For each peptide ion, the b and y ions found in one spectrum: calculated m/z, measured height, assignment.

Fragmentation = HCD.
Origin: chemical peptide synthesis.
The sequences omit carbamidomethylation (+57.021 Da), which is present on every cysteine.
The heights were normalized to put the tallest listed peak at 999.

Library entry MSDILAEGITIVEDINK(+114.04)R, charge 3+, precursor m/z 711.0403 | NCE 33
175.119 70 y1, 219.080 140 b2
334.107 539 b3, 417.257 40 y2
447.191 170 b4, 494.265 50 y7(2+)
531.300 230 y3, 560.275 60 b5
601.330 50 y9(2+), 631.312 60 b6
644.384 210 y4, 686.383 50 y11(2+)
759.411 410 y5, 786.423 70 y13(2+)
817.376 70 b8, 842.965 70 y14(2+)
888.453 899 y6, 930.460 50 b9
987.522 999 y7, 1031.508 40 b10
1100.606 340 y8, 1201.654 609 y9
1314.738 50 y10, 1371.759 110 y11
1500.802 60 y12, 1571.839 40 y13

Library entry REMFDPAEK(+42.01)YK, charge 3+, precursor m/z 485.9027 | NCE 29
147.113 100 y1, 286.151 70 b2
310.176 80 y2, 388.673 40 b6(2+)
389.211 519 y6(2+), 417.191 320 b3
480.282 110 y3, 564.260 240 b4
609.324 340 y4, 679.287 999 b5
680.361 190 y5, 777.414 320 y6
847.377 30 b7, 892.441 20 y7

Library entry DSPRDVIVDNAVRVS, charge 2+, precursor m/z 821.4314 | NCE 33
361.219 20 y3, 456.220 30 b4
460.288 10 y4, 499.251 10 b9(2+)
531.325 10 y5, 556.273 20 b10(2+)
571.247 40 b5, 591.791 30 b11(2+)
645.368 320 y6, 670.315 20 b6
671.875 10 y12(2+), 719.376 170 b13(2+)
720.402 110 y13(2+), 760.395 50 y7
763.918 999 y14(2+), 768.910 60 b14(2+)
783.400 30 b7, 859.463 60 y8
882.468 90 b8, 972.547 60 y9
997.495 180 b9, 1071.616 50 y10
1111.538 10 b10, 1182.575 30 b11
1186.643 40 y11

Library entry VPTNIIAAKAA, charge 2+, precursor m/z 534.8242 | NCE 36
161.092 637 y2, 197.128 603 b2
216.134 34 y5(2+), 289.187 982 y3
298.176 172 b3, 360.224 586 y4
431.261 947 y5, 485.290 810 y10(2+)
490.300 17 b10(2+), 525.303 551 b5
544.345 999 y6, 638.387 207 b6
657.429 258 y7, 709.424 258 b7
771.472 482 y8, 780.461 121 b8
872.520 551 y9, 908.556 34 b9
969.573 155 y10

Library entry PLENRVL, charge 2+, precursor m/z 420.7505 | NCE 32
132.102 20 y1, 211.144 120 b2
305.669 90 b5(2+), 340.187 20 b3
355.203 20 b6(2+), 387.271 30 y3
501.314 330 y4, 610.331 20 b5
630.357 999 y5, 709.399 10 b6
743.441 979 y6

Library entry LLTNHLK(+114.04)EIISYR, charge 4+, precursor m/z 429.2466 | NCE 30
175.119 120 y1, 213.111 10 y3(2+)
227.175 100 b2, 269.653 20 y4(2+)
338.182 100 y2, 425.214 999 y3
467.777 20 b7(2+), 532.298 40 b8(2+)
538.298 390 y4, 579.325 50 b5
588.840 10 b9(2+), 636.857 30 y9(2+)
651.382 100 y5, 692.409 20 b6
693.878 40 y10(2+), 744.402 50 y11(2+)
780.425 100 y6, 934.547 10 b7
1063.589 40 b8

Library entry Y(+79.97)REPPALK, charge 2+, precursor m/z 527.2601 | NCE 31
147.113 539 y1, 260.197 280 y2
313.620 140 b4(2+), 331.234 30 y3
362.147 100 b5(2+), 397.665 100 b6(2+)
400.138 50 b2, 428.287 60 y4
454.207 70 b7(2+), 525.340 210 y5
529.181 330 b3, 626.233 170 b4
654.382 10 y6, 723.286 20 b5
794.323 999 b6, 907.407 589 b7

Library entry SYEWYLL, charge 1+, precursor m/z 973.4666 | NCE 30
245.186 90 y2, 251.103 749 b2
380.145 999 b3, 566.225 410 b4
729.288 270 b5

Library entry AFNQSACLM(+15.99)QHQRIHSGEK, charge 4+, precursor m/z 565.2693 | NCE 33
147.113 330 y1, 219.113 729 b2
276.155 80 y2, 333.156 170 b3
413.730 40 y7(2+), 420.209 320 y4
456.226 40 y11(3+), 461.214 40 b4
477.759 170 y8(2+), 493.921 130 y12(3+)
546.289 300 y9(2+), 547.265 559 y13(3+)
557.268 270 y5, 570.944 519 y14(3+)
599.954 549 y15(3+), 610.318 230 y10(2+)
619.283 30 b6, 642.633 130 b16(3+)
680.655 100 y17(3+), 683.836 460 y11(2+)
740.378 739 y12(2+), 820.393 929 y13(2+)
855.912 679 y14(2+), 899.428 999 y15(2+)
954.512 100 y8, 963.447 80 b16(2+)
1091.570 90 y9